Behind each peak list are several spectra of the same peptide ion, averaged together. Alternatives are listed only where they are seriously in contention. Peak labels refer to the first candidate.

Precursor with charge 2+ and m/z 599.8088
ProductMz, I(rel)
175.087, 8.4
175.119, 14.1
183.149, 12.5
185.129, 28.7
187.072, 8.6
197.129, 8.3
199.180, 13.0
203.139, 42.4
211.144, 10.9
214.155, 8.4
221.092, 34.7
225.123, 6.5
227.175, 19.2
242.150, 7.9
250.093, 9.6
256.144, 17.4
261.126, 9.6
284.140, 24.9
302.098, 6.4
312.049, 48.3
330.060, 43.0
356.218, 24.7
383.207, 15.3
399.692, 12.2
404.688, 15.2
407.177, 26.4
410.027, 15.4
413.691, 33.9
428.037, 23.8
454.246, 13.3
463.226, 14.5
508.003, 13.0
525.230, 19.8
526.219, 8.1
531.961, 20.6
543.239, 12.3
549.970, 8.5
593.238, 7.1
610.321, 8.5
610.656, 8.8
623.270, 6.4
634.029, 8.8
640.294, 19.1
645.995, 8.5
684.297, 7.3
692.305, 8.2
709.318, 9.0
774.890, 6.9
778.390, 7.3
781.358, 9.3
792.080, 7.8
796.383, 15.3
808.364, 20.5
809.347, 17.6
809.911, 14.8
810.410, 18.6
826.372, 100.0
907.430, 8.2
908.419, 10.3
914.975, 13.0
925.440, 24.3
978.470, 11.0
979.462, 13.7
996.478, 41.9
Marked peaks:
185.129  y2-H2O
203.139  y2
214.155  a2
225.123  b2-NH3
242.150  b2
302.098  int(GED)
383.207  int(PWV)
454.246  int(PWVA)
525.230  b5-H2O
526.219  b5-NH3
543.239  b5
623.270  b6-NH3
640.294  b6
808.364  b7-H2O
809.347  b7-NH3
826.372  b7
907.430  b8-H2O
908.419  b8-NH3
925.440  b8
978.470  b9-H2O
996.478  b9
Plausible peptides:
1. QLGEDPWVAIA (99%)
Mods: none | Formula: C55H83N13O17 | Monoisotopic mass: 1197.6030 Da | Explained intensity: 39% | Bonds covered: 6 of 10 | From protein: Small ribosomal subunit protein bS1 (rpsA, P0AG67) | Residues: 261-271 | Stretches of unproven order: Q1-L2, G3-D5, I10-A11

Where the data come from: Taxonomy: Escherichia coli. The fragmentation method was HCD.